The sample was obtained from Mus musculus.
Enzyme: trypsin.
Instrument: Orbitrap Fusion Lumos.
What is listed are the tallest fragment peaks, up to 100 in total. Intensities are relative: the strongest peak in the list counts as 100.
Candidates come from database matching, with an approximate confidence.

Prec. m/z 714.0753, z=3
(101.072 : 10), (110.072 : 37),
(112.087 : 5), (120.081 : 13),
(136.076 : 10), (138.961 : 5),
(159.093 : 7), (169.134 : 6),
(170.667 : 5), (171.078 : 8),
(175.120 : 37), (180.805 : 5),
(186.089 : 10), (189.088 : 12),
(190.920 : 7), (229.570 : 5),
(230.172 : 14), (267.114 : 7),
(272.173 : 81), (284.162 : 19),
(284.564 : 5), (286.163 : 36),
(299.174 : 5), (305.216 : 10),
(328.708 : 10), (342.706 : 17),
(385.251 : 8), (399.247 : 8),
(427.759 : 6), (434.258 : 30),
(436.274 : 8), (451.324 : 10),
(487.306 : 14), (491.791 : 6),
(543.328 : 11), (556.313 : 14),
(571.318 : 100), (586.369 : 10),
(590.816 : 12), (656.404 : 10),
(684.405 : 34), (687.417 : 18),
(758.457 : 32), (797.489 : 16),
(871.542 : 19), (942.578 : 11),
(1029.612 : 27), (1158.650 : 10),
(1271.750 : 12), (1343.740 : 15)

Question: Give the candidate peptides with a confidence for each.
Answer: (+304.21)-EHIIGQESAIATVGAAIR, high

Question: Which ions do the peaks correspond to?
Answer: 571.318 -> b2 | 110.072 -> Imm-H | 175.120 -> y1 | 286.163 -> b2++ | 684.405 -> b3 | 758.457 -> y8 | 434.258 -> b1 | 1029.612 -> y11 | 871.542 -> y9 | 687.417 -> y7 | 342.706 -> b3++ | 797.489 -> b4 | 1343.740 -> y14 | 556.313 -> b7++ | 487.306 -> y5 | 590.816 -> b8-H2O++ | 543.328 -> a2 | 942.578 -> y10 | 1158.650 -> y12 | 656.404 -> a3 | 586.369 -> y6 | 101.072 -> Imm-Q | 305.216 -> cleaved tag | 186.089 -> int GQ | 399.247 -> b4++ | 436.274 -> y9++ | 491.791 -> b6++ | 427.759 -> b5++ | 112.087 -> Imm-R-NH3 | 299.174 -> int IGQ

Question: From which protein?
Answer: Mitochondrial disaggregase (Clpb, Q60649), residues 315 to 332.

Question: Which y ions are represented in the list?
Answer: y1, y5, y6, y7, y8, y9, y10, y11, y12 and y14.

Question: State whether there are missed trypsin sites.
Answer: Count: 0.

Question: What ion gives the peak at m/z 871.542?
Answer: m/z 871.542 is y9: the last 9 residues (IATVGAAIR), charge 1+.